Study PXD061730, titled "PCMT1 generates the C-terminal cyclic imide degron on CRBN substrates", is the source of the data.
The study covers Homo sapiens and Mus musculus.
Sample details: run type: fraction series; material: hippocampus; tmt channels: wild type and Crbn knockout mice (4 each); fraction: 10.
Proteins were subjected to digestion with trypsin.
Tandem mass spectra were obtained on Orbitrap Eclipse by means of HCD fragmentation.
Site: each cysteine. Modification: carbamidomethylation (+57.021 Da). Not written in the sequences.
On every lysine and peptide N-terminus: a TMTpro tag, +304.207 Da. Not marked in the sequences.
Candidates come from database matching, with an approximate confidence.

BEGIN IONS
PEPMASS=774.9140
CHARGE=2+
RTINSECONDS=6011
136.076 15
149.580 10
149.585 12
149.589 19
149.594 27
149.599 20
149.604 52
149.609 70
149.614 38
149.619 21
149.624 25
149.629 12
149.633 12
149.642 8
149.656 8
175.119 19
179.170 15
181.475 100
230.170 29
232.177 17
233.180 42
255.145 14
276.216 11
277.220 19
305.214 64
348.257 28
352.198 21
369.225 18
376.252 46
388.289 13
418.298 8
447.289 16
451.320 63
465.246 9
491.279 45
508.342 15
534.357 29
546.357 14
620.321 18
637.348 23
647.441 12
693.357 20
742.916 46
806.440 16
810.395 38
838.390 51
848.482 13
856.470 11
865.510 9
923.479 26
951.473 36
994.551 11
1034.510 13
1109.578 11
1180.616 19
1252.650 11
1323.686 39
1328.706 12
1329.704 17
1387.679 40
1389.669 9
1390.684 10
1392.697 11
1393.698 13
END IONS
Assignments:
175.119  y1
255.145  y2-NH3
305.214  cleaved tag
352.198  y3-NH3
369.225  y3
465.246  b1
693.357  b3
806.440  b4
856.470  y7
Top hit: CVEILCTPPR
P(correct): 0.90
Mods: only the fixed ones
Monoisotopic mass: 1547.8125 Da
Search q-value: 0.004
Protein match: Complement factor H (Cfh, P06909)
Residues: 205-214
Observed mass: 1547.813 Da
Residues the ladder does not order: V2-E3, L5-T7